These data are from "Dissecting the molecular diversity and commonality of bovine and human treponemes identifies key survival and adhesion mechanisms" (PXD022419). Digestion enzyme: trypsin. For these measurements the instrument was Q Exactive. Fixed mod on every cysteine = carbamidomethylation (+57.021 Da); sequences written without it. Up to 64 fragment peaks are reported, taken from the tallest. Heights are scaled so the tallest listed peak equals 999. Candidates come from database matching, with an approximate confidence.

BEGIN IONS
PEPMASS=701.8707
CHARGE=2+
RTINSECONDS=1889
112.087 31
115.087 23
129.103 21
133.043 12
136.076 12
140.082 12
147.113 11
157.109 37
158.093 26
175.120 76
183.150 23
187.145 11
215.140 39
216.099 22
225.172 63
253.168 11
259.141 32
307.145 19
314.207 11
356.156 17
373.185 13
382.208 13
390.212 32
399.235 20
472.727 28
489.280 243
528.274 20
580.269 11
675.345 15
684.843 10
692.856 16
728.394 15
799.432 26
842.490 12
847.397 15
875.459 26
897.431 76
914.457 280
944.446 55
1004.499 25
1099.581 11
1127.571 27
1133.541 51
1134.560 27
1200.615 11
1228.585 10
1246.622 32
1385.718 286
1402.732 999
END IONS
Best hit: RIEESIADVNTR
Assignment confidence: confident
PTMs: none
Chemical formula: C57H99N19O22
Calculated monoisotopic mass: 1401.7212 Da
Cleavages seen: 10 of 11
Measured neutral mass: 1401.727 Da
Fragment assignments: 112.087 immonium R-NH3 | 157.109 y1-H2O | 158.093 y1-NH3 | 175.120 y1 | 253.168 b2-NH3 | 259.141 y2-NH3 | 373.185 y3-NH3 | 382.208 b3-NH3 | 390.212 y3 | 399.235 b3 | 489.280 y4 | 528.274 b4 | 675.345 y6 | 692.856 prec-H2O++ | 728.394 b6 | 799.432 b7 | 875.459 y8 | 897.431 b8-NH3 | 914.457 b8 | 1004.499 y9 | 1099.581 a10 | 1127.571 b10 | 1133.541 y10 | 1246.622 y11 | 1402.732 prec